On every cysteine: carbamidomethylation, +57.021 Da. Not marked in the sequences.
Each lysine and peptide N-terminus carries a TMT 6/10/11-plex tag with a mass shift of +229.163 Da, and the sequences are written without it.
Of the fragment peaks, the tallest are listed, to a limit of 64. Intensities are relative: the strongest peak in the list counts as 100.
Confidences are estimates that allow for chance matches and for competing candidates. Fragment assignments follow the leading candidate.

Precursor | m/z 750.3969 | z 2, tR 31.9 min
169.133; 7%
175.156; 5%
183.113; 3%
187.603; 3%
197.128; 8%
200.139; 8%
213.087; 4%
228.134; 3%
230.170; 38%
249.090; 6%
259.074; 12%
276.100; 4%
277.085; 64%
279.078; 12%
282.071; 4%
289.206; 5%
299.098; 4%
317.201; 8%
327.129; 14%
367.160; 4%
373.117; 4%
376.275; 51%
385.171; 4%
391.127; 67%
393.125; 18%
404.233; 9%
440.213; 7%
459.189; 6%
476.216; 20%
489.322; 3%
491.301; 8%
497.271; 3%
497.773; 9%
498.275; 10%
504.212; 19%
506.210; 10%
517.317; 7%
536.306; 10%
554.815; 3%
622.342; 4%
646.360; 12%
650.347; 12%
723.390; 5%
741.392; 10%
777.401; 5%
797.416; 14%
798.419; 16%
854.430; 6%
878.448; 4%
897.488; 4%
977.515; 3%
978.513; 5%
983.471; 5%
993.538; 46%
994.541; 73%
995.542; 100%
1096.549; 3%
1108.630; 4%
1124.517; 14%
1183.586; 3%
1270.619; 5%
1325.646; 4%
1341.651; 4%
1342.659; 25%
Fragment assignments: y1 (376.275), y2 (491.301), y3 (622.342), y4 (723.390), y5 (854.430), y6 (983.471), y7 (1096.549), y8 (1183.586), b1 (317.201), b2 (404.233), b3 (517.317), b4 (646.360), b5 (777.401), b6 (878.448), b8 (1124.517), a1 (289.206), a3 (489.322), parent-18^2 (741.392), intact tag (230.170)
ID: SSLEMTMDK
Chance of being right: 99%
Elemental formula: C57[13C]8H112N12[15N]2O21S2; Precursor error: +1.0 ppm; Intensity explained: 23%; Bond coverage: 8 of 8; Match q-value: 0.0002; Measured neutral mass: 1498.779 Da; Stretches of unproven order: none

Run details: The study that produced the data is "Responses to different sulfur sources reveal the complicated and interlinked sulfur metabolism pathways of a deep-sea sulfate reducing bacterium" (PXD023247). The biological material was derived from Oceanidesulfovibrio marinus. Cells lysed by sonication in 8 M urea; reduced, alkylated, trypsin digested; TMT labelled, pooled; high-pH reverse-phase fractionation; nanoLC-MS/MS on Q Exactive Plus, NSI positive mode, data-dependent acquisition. Recorded for this sample: run type: fraction series; strain: CS1; material: cells. Enzyme: trypsin. Measured on Q Exactive Plus (HCD).